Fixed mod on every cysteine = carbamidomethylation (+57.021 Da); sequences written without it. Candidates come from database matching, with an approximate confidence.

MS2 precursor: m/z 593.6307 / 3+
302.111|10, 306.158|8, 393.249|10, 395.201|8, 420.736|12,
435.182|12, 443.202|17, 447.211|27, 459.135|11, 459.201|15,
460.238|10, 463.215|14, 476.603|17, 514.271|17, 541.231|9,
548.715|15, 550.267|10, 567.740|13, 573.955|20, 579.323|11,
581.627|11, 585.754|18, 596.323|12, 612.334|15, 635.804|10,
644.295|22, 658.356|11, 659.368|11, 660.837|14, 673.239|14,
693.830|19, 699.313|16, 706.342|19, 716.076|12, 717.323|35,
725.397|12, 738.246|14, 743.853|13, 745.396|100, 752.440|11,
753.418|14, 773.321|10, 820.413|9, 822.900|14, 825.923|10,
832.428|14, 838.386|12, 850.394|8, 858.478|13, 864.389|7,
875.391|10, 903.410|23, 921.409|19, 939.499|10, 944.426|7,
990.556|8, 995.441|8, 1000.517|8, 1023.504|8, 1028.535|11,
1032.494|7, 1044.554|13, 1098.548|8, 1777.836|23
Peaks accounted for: 393.249 y3+ +VFK; 658.356 y6+ +GHA; 745.396 y7+ +S; 858.478 y8+ +L; 1044.554 y9+ +W; 596.323 y10++ +F; 660.837 y11++ +E; 921.409 b7+; 693.830 b12++; 420.736 y8-H2O++; 514.271 y9-NH3++; 717.323 b6-H2O+; 903.410 b7-H2O+; 395.201 int LSGH
Best match: ESNKEFWLSGHAVFK [confident]
Calculated monoisotopic mass: 1777.8788 Da
Error: -4.8 ppm
Matched intensity: 33%
Bonds covered: 7 of 14
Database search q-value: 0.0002
Source protein: CKLF-like MARVEL transmembrane domain-containing protein 2A (Cmtm2a, Q9DAR1)
Location: 35-49
Species: Mus musculus
Stretches of unproven order: E1-K4, G10-A12, V13-K15

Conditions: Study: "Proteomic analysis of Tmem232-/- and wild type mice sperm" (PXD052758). Organism(s): Mus musculus. The sample: material: sperm from caudal epididymis; time: 8 weeks old; multiplexed genotypes: Tmem232 knockout and wild type. The proteins underwent trypsin digestion. Acquisition instrument: timsTOF Pro. Peaks come from MaxQuant's processed lists, in which most multiply charged fragments are given as 1+.